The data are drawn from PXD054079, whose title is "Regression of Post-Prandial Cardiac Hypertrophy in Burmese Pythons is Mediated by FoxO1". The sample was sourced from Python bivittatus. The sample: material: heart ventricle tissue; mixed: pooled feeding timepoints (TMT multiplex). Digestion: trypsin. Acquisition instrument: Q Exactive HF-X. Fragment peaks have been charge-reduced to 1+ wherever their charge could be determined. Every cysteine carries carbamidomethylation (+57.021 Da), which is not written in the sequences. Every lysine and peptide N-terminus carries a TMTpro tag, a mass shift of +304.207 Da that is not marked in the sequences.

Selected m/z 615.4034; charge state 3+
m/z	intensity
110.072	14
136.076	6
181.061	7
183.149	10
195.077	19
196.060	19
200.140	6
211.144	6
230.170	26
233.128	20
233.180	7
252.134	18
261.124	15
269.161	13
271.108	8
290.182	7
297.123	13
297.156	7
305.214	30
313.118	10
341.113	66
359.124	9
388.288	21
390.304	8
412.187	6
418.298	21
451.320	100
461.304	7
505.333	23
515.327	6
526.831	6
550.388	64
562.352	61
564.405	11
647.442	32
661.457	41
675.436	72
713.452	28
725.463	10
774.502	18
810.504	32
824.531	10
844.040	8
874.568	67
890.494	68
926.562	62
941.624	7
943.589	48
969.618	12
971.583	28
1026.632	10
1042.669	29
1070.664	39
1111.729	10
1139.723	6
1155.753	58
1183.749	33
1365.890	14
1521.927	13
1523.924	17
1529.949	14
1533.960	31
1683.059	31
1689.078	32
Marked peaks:
  451.320 y1
  1155.753 a8
  661.457 y3
  1070.664 b7
  1183.749 b8
  305.214 whole tag
  1042.669 a7
  969.618 b6
  564.405 y2
  725.463 b4-NH3
  824.531 b5-NH3
  941.624 a6
  515.327 b2-NH3
  526.831 b7-H2O²⁺
Top hit: ARPLVQTLPLK
Probability: 99%
PTMs: only the fixed ones; Molecular formula: C73[13C]14H152N18[15N]4O20; Calculated monoisotopic mass: 1843.1904 Da; Mass error: -1.1 ppm; Explained intensity: 25%; Species: Python bivittatus; Neutral mass: 1843.188 Da